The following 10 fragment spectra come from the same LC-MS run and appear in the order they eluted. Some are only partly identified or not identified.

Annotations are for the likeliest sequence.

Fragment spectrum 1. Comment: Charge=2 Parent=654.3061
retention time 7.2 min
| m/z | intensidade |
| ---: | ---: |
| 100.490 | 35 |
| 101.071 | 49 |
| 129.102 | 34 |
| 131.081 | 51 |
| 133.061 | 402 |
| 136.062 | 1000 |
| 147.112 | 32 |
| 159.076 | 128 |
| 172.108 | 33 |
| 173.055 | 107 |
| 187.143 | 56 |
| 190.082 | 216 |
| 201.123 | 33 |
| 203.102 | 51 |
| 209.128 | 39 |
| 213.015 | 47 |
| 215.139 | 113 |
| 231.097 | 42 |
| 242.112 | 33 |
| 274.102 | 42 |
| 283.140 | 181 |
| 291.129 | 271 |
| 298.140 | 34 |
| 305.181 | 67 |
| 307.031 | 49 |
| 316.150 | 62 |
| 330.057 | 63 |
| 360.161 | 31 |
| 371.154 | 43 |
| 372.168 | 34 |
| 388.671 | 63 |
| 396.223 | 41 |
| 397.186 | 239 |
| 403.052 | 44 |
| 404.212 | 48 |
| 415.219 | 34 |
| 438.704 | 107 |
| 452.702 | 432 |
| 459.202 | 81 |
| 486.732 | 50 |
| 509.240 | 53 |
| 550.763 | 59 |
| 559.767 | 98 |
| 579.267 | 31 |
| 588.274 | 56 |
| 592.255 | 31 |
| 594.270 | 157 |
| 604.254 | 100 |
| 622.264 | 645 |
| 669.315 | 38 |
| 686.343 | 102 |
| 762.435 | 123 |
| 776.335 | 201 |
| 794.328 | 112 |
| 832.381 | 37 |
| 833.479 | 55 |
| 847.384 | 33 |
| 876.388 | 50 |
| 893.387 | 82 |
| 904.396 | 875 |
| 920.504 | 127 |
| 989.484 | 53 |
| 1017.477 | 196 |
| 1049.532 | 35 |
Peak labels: none
Assignment: no reliable match

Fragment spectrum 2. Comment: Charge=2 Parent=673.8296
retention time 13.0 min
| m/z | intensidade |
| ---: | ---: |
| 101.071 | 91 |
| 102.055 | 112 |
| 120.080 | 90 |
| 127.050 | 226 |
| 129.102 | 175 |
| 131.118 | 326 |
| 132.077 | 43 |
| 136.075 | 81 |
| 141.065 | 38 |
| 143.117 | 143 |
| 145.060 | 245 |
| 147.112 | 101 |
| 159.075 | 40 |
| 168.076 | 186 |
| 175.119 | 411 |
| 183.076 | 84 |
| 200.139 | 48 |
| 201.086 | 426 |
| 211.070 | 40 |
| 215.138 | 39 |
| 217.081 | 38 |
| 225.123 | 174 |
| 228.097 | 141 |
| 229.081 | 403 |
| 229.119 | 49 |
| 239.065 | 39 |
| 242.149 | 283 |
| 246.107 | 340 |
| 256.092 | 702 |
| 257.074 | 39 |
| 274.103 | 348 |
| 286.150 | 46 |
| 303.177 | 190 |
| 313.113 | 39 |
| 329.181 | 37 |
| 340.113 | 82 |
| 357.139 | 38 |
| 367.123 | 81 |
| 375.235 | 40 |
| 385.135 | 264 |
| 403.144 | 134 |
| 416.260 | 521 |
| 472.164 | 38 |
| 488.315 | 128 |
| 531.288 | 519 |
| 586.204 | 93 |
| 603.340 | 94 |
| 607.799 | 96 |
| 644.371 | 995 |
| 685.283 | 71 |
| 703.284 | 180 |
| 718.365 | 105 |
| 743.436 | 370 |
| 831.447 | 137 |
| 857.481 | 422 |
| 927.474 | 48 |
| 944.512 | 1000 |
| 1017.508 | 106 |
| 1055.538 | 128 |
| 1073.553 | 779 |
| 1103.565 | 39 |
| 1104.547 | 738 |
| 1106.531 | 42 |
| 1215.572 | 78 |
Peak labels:
immonium Q: 101.071
immonium E: 102.055
a1: 145.060
y1: 175.119
ES internal: 217.081
LD internal: 229.119
LQ internal: 242.149
a2: 246.107
b2-H2O: 256.092
b2: 274.103
y2-NH3: 286.150
y2: 303.177
b3-H2O: 385.135
b3: 403.144
y3: 416.260
b4-H2O: 472.164
y4: 531.288
b5-H2O: 586.204
y5: 644.371
b6-H2O: 685.283
b6: 703.284
y6: 743.436
y7: 857.481
y8: 944.512
y9-H2O: 1055.538
y9: 1073.553
Assignment: (cam)-DTESNVLDLQR
Confidence: weak, 55%
Close rivals: D(cam)TESNVLDLQR [very weak, 20%]
The fragments leave the site open.

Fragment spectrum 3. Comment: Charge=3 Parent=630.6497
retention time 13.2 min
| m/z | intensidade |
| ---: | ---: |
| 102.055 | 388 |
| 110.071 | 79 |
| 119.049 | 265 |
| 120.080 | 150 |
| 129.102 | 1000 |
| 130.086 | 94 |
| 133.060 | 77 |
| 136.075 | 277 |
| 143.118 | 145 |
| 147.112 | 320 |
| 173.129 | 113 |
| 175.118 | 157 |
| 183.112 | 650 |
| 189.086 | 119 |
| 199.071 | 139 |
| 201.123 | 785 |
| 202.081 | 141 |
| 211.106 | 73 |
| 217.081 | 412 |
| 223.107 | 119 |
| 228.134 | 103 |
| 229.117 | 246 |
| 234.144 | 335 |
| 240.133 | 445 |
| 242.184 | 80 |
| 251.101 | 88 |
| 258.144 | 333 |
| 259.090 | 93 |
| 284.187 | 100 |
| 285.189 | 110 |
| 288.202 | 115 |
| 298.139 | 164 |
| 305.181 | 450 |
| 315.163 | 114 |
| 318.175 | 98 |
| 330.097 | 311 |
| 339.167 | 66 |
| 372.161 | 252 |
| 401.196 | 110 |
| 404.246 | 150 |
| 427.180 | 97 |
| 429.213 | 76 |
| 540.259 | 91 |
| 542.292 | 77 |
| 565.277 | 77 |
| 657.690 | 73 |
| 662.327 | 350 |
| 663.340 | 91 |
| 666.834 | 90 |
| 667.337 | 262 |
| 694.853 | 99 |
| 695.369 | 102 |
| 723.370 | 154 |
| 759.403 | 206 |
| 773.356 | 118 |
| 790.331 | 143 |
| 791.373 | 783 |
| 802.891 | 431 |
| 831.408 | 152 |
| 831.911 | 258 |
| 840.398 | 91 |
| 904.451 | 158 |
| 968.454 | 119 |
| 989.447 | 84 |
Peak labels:
a1: 102.055
y1-H2O: 129.102
y1-NH3: 130.086
y1: 147.112
SE-CO internal: 189.086
SE-H2O internal: 199.071
a2: 201.123
b2-H2O: 211.106
SE internal: 217.081
b2: 229.117
y2: 234.144
LK internal: 242.184
y5-H2O^2: 258.144
EE internal: 259.090
b3-H2O: 298.139
y3: 305.181
y4: 404.246
b4-H2O: 427.180
b5-H2O: 540.259
LKD(cam)Q internal: 542.292
y6: 662.327
y11^2: 666.834
y12^2: 723.370
y7-H2O: 773.356
y7: 791.373
y14^2: 831.408
y14^2 M+1: 831.911
b7-H2O: 840.398
y8: 904.451
b8-H2O: 968.454
Assignment: EVSELKD(cam)QIEEEVASK
Confidence: weak, 55%
Close rivals: EVSELK(cam)DQIEEEVASK [very weak, 20%]
The fragments leave the site open.

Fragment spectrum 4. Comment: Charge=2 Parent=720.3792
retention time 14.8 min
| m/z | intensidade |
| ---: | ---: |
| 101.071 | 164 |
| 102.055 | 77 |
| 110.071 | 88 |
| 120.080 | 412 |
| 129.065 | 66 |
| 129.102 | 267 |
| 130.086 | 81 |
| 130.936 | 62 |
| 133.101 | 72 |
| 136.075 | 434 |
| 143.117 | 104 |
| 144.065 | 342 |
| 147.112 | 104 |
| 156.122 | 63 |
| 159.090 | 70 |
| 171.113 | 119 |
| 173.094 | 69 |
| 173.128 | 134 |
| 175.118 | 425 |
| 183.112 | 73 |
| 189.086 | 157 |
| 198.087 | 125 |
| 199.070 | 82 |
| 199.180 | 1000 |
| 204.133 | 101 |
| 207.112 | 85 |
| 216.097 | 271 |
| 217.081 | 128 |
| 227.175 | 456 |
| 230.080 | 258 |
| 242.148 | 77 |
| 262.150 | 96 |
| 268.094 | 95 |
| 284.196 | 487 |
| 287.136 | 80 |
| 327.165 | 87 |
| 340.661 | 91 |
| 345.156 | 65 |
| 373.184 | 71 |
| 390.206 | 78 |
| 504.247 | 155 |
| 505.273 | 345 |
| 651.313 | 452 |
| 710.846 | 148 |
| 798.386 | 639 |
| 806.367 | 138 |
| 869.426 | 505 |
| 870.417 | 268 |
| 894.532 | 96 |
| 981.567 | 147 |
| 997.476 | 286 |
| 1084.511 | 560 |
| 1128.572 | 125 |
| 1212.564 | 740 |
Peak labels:
immonium Q: 101.071
immonium F: 120.080
GA internal: 129.065
LG-CO internal: 143.117
LG internal: 171.113
y1: 175.118
SQ-H2O internal: 198.087
a2: 199.180
SQ internal: 216.097
b2: 227.175
LGA internal: 242.148
y2: 262.150
b3: 284.196
ASQ internal: 287.136
y3-NH3: 373.184
y3: 390.206
y4: 504.247
y5: 651.313
y6: 798.386
y7: 869.426
y8: 997.476
y9: 1084.511
y11: 1212.564
Assignment: LLGASQAFFNQSR via the M+1 peak
Confidence: very strong, 99%
Close rivals: none
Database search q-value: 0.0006 | Order taken from the database: none

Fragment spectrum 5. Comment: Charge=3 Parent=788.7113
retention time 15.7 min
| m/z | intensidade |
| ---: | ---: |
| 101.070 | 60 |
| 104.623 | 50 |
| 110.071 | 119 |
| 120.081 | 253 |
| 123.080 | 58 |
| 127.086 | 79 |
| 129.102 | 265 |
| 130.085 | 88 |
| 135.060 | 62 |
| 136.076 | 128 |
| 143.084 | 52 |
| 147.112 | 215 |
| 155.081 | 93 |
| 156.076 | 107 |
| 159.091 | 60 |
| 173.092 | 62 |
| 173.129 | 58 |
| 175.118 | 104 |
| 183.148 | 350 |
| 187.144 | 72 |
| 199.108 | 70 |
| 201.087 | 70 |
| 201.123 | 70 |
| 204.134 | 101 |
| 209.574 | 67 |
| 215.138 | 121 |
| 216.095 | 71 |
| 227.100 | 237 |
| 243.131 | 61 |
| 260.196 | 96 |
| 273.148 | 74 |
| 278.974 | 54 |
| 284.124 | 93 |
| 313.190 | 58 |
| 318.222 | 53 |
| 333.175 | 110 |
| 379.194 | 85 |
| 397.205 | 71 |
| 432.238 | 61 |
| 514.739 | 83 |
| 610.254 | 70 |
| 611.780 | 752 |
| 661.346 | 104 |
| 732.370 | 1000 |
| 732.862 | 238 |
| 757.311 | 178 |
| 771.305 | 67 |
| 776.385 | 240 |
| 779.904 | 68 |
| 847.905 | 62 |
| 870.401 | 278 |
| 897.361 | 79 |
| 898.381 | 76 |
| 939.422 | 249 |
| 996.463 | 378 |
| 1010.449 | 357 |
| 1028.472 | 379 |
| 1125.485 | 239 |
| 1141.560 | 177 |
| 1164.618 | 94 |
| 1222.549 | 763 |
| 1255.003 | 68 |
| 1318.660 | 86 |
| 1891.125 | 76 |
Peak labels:
immonium Q: 101.070
immonium H: 110.071
immonium F: 120.081
y1-H2O: 129.102
y1-NH3: 130.085
immonium Y: 136.076
y1: 147.112
b2-H2O: 155.081
b2: 173.092
IS-CO internal: 173.129
PE-CO internal: 199.108
IS internal: 201.123
PE internal: 227.100
PEG internal: 284.124
y3: 333.175
LPEG internal: 397.205
y4: 432.238
b10^2: 514.739
b6: 610.254
y11^2: 611.780
y6: 661.346
b7: 757.311
y7: 776.385
b8: 870.401
b9-H2O: 939.422
y9: 996.463
b10-H2O: 1010.449
b10: 1028.472
y10: 1125.485
b11: 1141.560
y11: 1222.549
Assignment: TANAHDFISALPEGYDTQVGEK via the M+1 peak
Confidence: very strong, 99%
Close rivals: none
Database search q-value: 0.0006 | Order taken from the database: T1-A2, N3-D6, S9-A10, G14-Y15, T17-Q18, G20-E21

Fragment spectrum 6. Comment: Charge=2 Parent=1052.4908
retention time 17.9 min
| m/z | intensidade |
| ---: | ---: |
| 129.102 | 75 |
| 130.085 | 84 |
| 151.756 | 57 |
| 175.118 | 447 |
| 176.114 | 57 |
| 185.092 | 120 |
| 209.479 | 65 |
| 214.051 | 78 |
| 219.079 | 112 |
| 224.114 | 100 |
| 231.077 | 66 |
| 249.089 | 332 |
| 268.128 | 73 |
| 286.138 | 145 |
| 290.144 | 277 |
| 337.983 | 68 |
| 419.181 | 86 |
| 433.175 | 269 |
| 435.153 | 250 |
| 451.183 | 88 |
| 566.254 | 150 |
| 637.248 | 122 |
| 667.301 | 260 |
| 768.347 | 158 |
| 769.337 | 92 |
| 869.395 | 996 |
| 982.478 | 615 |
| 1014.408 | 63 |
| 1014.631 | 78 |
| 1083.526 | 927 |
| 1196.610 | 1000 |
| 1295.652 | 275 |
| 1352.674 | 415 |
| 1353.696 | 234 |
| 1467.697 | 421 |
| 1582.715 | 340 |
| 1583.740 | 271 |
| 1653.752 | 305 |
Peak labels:
y1: 175.118
b2-H2O: 185.092
M(ox)A internal: 219.079
TM(ox)-H2O internal: 231.077
TM(ox) internal: 249.089
b3-H2O: 286.138
y2: 290.144
b4-H2O: 433.175
TM(ox)AD internal: 435.153
b4: 451.183
y4: 566.254
b6: 637.248
y5: 667.301
y6: 768.347
y7: 869.395
y8: 982.478
y9: 1083.526
y10: 1196.610
Assignment: TTTM(ox)ADN(deam)GVLTITTTFEDR
Confidence: strong, 90%
Close rivals: none
Order taken from the database: T1-M4, A5-D6, N7-V9, F16-E17

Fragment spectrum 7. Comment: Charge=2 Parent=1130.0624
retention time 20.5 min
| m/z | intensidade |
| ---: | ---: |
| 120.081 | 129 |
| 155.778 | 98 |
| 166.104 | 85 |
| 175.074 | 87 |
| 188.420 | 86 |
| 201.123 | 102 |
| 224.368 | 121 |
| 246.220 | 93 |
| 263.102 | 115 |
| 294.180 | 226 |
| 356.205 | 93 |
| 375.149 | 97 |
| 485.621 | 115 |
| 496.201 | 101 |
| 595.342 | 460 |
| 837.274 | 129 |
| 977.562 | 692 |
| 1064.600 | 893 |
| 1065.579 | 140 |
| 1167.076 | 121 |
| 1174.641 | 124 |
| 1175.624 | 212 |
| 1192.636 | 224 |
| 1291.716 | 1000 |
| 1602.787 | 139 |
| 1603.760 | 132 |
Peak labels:
immonium F: 120.081
SI internal: 201.123
b2: 263.102
y2: 294.180
y5: 595.342
b8-NH3: 837.274
y9: 977.562
y10: 1064.600
y11-H2O: 1174.641
y11-NH3: 1175.624
y11: 1192.636
y12: 1291.716
Assignment: FDSSDTNSIVQSPATITSIFK via the M+1 peak
Confidence: strong, 90%
Close rivals: none
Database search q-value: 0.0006 | Order taken from the database: F1-D2, S3-I9, P13-I16, T17-I19, F20-K21

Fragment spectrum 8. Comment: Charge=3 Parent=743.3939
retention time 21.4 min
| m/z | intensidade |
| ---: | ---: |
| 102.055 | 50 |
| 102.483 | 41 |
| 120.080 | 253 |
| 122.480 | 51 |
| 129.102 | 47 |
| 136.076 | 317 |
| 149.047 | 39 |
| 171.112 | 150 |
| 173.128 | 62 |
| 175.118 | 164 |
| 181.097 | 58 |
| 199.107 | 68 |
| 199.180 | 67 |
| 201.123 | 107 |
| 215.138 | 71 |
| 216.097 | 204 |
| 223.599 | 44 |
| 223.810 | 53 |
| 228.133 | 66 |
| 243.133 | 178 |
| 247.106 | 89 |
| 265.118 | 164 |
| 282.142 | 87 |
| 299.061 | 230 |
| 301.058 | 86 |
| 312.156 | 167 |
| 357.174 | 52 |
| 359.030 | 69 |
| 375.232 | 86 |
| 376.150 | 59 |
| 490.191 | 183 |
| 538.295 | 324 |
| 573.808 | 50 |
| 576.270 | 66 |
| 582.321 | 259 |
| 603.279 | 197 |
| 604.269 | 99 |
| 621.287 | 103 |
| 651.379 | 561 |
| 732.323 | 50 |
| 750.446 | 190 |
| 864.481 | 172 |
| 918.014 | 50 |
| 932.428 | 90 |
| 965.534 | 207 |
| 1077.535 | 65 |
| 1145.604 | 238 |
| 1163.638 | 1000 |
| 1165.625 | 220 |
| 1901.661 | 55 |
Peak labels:
a1: 102.055
immonium Y: 136.076
PT-CO internal: 171.112
SI-CO internal: 173.128
y1: 175.118
PT-H2O internal: 181.097
PT internal: 199.107
SI internal: 201.123
IE-CO internal: 215.138
TN internal: 216.097
NI internal: 228.133
IE internal: 243.133
a2: 265.118
NIE internal: 357.174
y3: 375.232
b3-H2O: 376.150
b4-H2O: 490.191
y4: 538.295
y10-NH3^2: 573.808
y10^2: 582.321
b5-H2O: 603.279
b5: 621.287
y5: 651.379
b6-H2O: 732.323
y6: 750.446
y7: 864.481
b8-H2O: 932.428
y8: 965.534
y10: 1163.638
Assignment: EYTNIESILPTTNVLYVTR via the M+2 peak
Confidence: very strong, 99%
Close rivals: none
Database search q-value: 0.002 | Order taken from the database: E1-I5, E6-L9, P10-T11, V17-T18

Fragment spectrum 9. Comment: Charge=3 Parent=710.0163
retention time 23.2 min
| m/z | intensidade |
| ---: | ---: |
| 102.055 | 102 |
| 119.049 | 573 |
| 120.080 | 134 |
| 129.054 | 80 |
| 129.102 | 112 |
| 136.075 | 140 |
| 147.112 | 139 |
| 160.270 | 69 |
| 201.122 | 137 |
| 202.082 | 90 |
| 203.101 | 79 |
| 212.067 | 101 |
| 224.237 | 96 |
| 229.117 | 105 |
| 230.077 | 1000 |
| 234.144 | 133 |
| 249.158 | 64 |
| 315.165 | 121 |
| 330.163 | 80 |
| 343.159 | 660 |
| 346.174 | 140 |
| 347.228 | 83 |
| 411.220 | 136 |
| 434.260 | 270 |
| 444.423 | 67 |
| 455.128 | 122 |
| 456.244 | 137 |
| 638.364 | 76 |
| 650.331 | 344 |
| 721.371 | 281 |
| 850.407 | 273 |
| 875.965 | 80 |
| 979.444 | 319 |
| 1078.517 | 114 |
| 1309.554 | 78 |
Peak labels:
immonium E: 102.055
y1-H2O: 129.102
immonium Y: 136.075
y1: 147.112
SL internal: 201.122
a2: 202.082
b2-H2O: 212.067
EV internal: 229.117
b2: 230.077
y2: 234.144
a3: 315.165
TEV internal: 330.163
b3: 343.159
y3: 347.228
y4: 434.260
b4: 456.244
y6: 650.331
y7: 721.371
y8: 850.407
y9: 979.444
y10: 1078.517
Assignment: DNIIYSLTEVEEASESLSK via the M+1 peak
Confidence: very strong, 99%
Close rivals: none
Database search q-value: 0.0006 | Order taken from the database: D1-N2, Y5-E9, S14-E15

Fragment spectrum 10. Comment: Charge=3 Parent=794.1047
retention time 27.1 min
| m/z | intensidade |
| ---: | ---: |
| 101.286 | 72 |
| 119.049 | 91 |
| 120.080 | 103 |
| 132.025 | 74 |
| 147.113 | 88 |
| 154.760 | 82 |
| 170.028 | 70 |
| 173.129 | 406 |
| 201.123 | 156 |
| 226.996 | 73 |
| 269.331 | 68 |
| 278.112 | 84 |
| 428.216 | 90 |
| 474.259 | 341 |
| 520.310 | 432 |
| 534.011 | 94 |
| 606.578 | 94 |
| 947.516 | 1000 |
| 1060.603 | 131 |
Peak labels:
y1: 147.113
a2: 173.129
b2: 201.123
NY internal: 278.112
y8^2: 474.259
y4: 520.310
y8: 947.516
y9: 1060.603
Assignment: TVANYLIC(cam)LASLIPTTQPYLK via the M+1 peak
Confidence: strong, 90%
Close rivals: none
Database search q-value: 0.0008 | Order taken from the database: T1-V2, A3-L12, P14-Q17, P18-L20

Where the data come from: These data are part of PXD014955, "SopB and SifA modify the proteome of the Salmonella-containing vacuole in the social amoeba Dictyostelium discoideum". The study's record names Dictyostelium discoideum and Salmonella enterica subsp. enterica serovar Typhimurium str. 14028S. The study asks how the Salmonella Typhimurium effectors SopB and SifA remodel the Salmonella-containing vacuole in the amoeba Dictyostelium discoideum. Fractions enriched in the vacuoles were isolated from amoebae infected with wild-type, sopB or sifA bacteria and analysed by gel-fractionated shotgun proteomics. The protease used was trypsin. The mass spectrometer used was Q Exactive, with HCD as the fragmentation method.